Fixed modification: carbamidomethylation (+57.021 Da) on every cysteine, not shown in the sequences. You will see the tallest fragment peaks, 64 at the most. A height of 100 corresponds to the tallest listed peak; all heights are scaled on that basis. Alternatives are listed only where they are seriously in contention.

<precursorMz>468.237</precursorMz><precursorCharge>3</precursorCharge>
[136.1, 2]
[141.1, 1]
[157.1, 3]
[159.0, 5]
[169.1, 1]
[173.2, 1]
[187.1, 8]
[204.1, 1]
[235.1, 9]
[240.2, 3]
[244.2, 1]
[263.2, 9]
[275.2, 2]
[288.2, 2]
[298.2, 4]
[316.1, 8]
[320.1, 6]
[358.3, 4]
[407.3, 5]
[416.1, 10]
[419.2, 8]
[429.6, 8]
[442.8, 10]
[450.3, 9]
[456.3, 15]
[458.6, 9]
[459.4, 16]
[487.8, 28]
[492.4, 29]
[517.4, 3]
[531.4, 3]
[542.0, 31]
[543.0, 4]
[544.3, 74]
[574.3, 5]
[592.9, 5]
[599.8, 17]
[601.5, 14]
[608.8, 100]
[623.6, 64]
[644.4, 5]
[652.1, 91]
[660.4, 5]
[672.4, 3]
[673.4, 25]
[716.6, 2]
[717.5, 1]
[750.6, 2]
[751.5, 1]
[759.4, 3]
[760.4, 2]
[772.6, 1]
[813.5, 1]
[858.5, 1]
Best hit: DAEIEKWQQQK, probability 0.99
Modified residues: none; Molecular formula: C61H95N17O21; Calculated mass: 1401.6888 Da; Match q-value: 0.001; Species: Staphylococcus aureus; Neutral mass: 1401.689 Da; Order not shown by the fragments: E5-W7, Q8-K11
Assigned peaks: 187.1 -> b2 | 298.2 -> b3-H2O | 316.1 -> b3 | 487.8 -> y7^2+ | 531.4 -> y4 | 544.3 -> y8^2+ | 599.8 -> y9-H2O^2+ | 608.8 -> y9^2+ | 644.4 -> y10^2+

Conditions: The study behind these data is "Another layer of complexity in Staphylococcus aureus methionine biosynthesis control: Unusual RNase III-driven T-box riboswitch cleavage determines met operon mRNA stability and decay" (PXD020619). In terms of species, the sample is from Staphylococcus aureus subsp. aureus str. Newman. Experimental condition: strain: Newman; material: cells; medium: chemically defined medium without methionine; treatment: methionine addition after methionine deprivation; dose: 10 mM methionine. enzyme=trypsin. Low-resolution MS/MS; allow 0.5 m/z on fragment masses.